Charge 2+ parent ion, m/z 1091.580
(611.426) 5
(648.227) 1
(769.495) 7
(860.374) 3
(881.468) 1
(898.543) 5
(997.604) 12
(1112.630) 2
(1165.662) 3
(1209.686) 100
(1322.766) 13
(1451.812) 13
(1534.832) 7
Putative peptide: LVDQQM(+15.99)ELPDVEGTPLLIR
Probability correct: 90%
PTMs: oxidation on M6
Explained intensity: 93%
Protein match: Nuclear factor NF7 (BN1205_002980, B9QD54)
Position in protein: 390-408
Protein's organism: Toxoplasma gondii
Neutral mass: 2181.145 Da
Residues whose order the peaks leave open: L1-M6, G13-T14, P15-R19
Ion assignments:
611.426: y5
769.495: y7
860.374: b7
898.543: y8
997.604: y9
1112.630: y10
1209.686: y11
1322.766: y12
1451.812: y13

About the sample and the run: The study covers Homo sapiens and Toxoplasma gondii RH. Conditions of this sample: strain: RH AP2XII-1 mAID / AP2XI-2 mAID; material: infected human foreskin fibroblast cells; genotype: AP2XII-1 and AP2XI-2 conditional double knockdown (auxin-inducible degron); treatment: indole-3-acetic acid (AP2 depletion); time: 48 h; medium: DMEM with 10% fetal bovine serum. Digestion of the proteins employed trypsin. The peptides were measured on Q Exactive HF.